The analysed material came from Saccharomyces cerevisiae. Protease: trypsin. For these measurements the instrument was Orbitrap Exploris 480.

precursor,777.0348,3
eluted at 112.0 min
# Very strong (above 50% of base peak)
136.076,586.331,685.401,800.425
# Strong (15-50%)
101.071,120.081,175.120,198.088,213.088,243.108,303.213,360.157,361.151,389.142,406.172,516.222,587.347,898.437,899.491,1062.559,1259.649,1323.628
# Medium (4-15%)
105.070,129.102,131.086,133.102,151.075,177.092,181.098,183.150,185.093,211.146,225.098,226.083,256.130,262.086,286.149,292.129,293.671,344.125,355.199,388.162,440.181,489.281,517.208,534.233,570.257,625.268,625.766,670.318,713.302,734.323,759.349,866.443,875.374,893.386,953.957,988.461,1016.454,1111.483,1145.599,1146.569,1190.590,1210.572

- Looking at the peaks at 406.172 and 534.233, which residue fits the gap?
  Delta = 128.061; match: glutamine (Q) (residue mass 128.059).

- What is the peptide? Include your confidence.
    QNYQPDFINM(ox)YVDVPGEKR - 0.99

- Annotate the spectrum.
  a1 at 101.071 | Imm-F at 120.081 | Imm-Y at 136.076 | y1 at 175.120 | internal-PD-CO at 185.093 | internal-PD at 213.088 | b2-H2O at 225.098 | b2-NH3 at 226.083 | b2 at 243.108 | internal-NM(ox) at 262.086 | internal-YQ at 292.129 | y5²⁺ at 293.671 | y2 at 303.213 | internal-PDF at 360.157 | b3-H2O at 388.162 | b3-NH3 at 389.142 | b3 at 406.172 | y4 at 489.281 | b4-H2O at 516.222 | b4-NH3 at 517.208 | b4 at 534.233 | y5 at 586.331 | y6 at 685.401 | internal-PDFINM(ox) at 734.323 | y7 at 800.425 | y15-CH4SO²⁺ at 866.443 | b7-H2O at 875.374 | b7 at 893.386 | y15²⁺ at 898.437 | y8 at 899.491 | y16-NH3²⁺ at 953.957 | b8-H2O at 988.461 | y9 at 1062.559 | y10-CH4SO at 1145.599 | y11 at 1323.628